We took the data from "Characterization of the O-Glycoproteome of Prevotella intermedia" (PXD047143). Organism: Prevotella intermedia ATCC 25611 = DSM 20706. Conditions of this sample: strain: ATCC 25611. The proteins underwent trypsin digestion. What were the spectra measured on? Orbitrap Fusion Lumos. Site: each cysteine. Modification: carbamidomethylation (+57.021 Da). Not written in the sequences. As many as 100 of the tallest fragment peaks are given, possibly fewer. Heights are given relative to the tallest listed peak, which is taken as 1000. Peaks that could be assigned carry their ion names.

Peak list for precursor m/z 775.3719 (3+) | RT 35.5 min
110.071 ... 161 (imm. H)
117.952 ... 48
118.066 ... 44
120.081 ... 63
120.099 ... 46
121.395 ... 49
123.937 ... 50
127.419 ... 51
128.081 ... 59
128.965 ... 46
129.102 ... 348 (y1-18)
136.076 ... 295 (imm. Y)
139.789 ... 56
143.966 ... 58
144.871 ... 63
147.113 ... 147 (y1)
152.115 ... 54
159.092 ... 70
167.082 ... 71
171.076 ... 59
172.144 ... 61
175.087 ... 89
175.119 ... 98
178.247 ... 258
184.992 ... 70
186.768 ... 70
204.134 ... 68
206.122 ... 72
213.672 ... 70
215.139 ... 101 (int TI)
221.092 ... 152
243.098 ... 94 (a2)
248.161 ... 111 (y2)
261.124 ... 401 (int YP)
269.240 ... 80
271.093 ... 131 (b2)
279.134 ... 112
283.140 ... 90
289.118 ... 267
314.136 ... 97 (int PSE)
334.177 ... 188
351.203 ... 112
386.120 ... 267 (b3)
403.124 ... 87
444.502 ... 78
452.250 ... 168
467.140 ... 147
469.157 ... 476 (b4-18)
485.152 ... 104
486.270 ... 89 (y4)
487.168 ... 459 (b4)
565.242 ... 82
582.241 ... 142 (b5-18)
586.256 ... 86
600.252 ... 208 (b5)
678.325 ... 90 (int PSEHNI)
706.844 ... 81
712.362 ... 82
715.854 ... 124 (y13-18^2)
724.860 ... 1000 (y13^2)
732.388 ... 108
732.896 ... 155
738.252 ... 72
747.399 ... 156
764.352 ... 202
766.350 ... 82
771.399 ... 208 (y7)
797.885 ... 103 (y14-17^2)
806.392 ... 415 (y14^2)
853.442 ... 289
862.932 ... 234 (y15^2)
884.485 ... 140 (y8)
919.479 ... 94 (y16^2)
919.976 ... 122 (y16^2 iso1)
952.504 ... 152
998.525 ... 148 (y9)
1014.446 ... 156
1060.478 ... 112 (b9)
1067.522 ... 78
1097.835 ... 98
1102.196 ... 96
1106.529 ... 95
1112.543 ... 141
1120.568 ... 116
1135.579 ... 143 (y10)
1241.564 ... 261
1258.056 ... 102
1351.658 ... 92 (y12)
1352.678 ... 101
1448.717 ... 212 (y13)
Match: [Delta:H(2)C(2)]-EDDTIIYPSEHNIGEVTHTK
Reliability: 0.90
Modifications: an acetaldehyde adduct on the N-terminus | Calculated monoisotopic mass: 2323.0968 Da | Precursor mass error: -1.3 ppm | Explained intensity: 52% | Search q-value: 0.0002 | Neutral mass: 2323.094 Da | Order not shown by the fragments: E1-D2, G14-V16, T17-H18